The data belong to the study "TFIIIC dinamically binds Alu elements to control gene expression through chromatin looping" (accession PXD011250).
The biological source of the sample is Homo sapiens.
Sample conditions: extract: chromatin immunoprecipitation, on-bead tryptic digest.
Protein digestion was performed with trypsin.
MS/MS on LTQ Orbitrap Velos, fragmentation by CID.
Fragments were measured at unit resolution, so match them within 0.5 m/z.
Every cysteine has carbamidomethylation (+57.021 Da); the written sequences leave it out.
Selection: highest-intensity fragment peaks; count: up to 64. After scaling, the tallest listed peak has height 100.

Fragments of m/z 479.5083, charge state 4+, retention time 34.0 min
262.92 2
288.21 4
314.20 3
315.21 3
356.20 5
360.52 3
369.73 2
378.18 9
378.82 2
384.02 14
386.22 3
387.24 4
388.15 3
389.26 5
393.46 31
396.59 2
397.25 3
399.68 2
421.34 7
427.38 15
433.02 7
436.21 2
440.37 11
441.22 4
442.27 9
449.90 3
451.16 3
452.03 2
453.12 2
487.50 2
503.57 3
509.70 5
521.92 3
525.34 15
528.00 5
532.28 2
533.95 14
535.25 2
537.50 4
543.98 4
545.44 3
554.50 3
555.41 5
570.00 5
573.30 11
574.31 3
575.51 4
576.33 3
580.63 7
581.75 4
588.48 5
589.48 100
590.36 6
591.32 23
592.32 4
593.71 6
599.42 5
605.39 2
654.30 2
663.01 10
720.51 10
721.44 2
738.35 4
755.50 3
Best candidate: TARPPLREQQFN[Deamidated]STIR
Assignment confidence: fairly confident, 90%
Mods: deamidation on N12; Elemental formula: C82H135N27O26; Calculated monoisotopic mass: 1914.0072 Da; Precursor error: -1.6 ppm; Matched intensity: 53%
Ions assigned: y2 = 288.21, y3 = 389.26, y5 = 591.32, y6 = 738.35, y10(3+) = 427.38, b9(2+) = 525.34, b10(2+) = 589.48, b10(3+) = 393.46, b11(2+) = 663.01, b11(3+) = 442.27, b12(2+) = 720.51, y5-H2O = 573.30, y5+i = 592.32